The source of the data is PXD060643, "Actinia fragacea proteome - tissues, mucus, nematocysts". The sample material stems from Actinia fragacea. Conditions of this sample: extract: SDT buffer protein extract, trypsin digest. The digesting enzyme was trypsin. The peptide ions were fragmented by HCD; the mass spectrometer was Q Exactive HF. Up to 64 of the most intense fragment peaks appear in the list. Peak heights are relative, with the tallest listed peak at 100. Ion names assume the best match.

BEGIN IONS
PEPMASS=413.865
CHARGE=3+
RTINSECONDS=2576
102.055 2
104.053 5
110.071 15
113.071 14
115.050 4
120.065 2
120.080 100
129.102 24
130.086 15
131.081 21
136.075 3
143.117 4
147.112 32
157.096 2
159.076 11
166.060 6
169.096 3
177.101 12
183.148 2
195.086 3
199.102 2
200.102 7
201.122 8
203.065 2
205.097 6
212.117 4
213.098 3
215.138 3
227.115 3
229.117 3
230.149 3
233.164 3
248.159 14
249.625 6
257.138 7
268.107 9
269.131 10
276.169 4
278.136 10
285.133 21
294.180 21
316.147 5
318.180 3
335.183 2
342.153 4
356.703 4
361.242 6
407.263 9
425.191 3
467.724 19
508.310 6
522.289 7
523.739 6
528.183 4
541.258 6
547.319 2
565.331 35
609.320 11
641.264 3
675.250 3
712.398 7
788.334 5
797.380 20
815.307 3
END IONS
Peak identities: 147.112 = y1 +K; 294.180 = y2 +F; 407.263 = y3 +L; 522.289 = y4 +D; 609.320 = y5 +S; 797.380 = y7 +GM; 467.724 = y8²⁺ +H; 541.258 = y9²⁺ +F; 159.076 = b2 +GT; 129.102 = y1-H2O; 130.086 = y1-NH3; 276.169 = y2-H2O; 425.191 = b4-H2O; 213.098 = b4-H2O²⁺; 815.307 = b8-H2O; 131.081 = a2; 195.086 = internal HG; 201.122 = internal DL-CO; 203.065 = internal SD; 229.117 = internal DL; 257.138 = internal FH-CO; 285.133 = internal FH; 316.147 = internal SDL; 342.153 = internal FHG; 104.053 = immonium M; 110.071 = immonium H; 120.080 = immonium F
Possible sequences:
- GTFHGMSDLFK (0.99)
Intensity explained: 63%
Backbone bonds with an ion: 8 of 10
Measured neutral mass: 1238.573 Da
Specificity: one end was not made by the enzyme
Order taken from the database: G1-T2, G5-M6